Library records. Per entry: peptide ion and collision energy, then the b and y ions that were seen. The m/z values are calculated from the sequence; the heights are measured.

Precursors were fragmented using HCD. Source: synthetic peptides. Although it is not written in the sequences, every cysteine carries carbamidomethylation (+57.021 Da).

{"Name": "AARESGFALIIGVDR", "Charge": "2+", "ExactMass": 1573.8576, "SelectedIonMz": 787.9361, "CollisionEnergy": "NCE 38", "moz": [143.081, 175.119, 299.183, 446.236, 559.320, 790.384, 856.525, 903.468, 1060.615, 1147.647, 1276.690, 1400.753], "RelativeIntensity": [7, 100, 8, 12, 11, 13, 9, 21, 13, 22, 10, 17], "assignment": ["b2", "y1", "b3", "y4", "y5", "b8", "y8", "b9", "y10", "y11", "y12", "b14"]}

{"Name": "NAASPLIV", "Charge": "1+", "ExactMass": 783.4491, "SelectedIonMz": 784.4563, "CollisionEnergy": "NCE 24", "moz": [186.087, 231.170, 257.124, 344.156, 344.254, 441.209, 441.307, 528.339, 554.293, 599.376, 667.377, 670.413], "RelativeIntensity": [3, 5, 5, 22, 1, 3, 100, 19, 26, 3, 61, 1], "assignment": ["b2", "y2", "b3", "b4", "y3", "b5", "y4", "y5", "b6", "y6", "b7", "y7"]}

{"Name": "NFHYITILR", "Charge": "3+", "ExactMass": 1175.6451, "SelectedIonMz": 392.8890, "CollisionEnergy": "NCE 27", "moz": [144.605, 175.119, 201.147, 251.671, 262.119, 281.624, 288.203, 388.690, 399.178, 401.287, 458.274, 502.335, 531.808, 562.241, 615.419, 675.325, 776.373, 778.482], "RelativeIntensity": [1, 27, 5, 6, 1, 1, 100, 1, 22, 83, 12, 90, 7, 20, 14, 7, 2, 27], "assignment": ["y2 2+", "y1", "y3 2+", "y4 2+", "b2", "b4 2+", "y2", "b6 2+", "b3", "y3", "y7 2+", "y4", "y8 2+", "b4", "y5", "b5", "b6", "y6"]}